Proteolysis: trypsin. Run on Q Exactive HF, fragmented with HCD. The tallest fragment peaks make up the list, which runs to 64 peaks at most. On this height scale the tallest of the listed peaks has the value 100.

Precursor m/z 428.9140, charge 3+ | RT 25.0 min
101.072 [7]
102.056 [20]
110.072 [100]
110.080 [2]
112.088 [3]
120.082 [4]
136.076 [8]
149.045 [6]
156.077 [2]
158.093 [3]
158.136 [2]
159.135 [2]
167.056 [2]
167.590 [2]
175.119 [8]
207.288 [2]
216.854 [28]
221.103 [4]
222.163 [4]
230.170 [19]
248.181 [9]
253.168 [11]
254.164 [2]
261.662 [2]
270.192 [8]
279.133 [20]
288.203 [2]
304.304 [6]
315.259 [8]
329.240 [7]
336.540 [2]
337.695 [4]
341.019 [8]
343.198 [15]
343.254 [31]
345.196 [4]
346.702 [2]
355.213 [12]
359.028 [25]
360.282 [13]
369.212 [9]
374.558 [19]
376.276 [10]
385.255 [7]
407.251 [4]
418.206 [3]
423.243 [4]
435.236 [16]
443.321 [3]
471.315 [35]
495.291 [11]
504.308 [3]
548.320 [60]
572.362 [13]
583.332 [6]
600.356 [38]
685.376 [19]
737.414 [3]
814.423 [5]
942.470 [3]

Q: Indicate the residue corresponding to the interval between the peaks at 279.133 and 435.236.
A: The spacing of 156.103 matches arginine (R), whose residue mass is 156.101.

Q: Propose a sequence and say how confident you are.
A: (tmt)-LQEHLRPY (confidence 0.99)

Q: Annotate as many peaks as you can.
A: y2 at 279.133; y3 at 435.236; y4 at 548.320; y5 at 685.376; y5++ at 343.198; y6 at 814.423; y7 at 942.470; b1 at 343.254; b2 at 471.315; b3 at 600.356; b4 at 737.414; b4++ at 369.212; y3-NH3 at 418.206; b3-NH3 at 583.332; b6-NH3++ at 495.291; a1 at 315.259; a2 at 443.321; a3 at 572.362; parent-NH3+++ at 423.243; internal LR at 270.192; internal HLR at 407.251; internal HLRP at 504.308; Imm-Q at 101.072; Imm-E at 102.056; Imm-H at 110.072; Imm-R-NH3 at 112.088; Imm-Y at 136.076; cleaved tag at 230.170

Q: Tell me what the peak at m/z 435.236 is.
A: That's y3 at m/z 435.236, in other words the last 3 residues (RPY), charge 1+.

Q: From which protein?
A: Apolipoprotein A-IV (Apoa4, P02651), residues 131 to 138.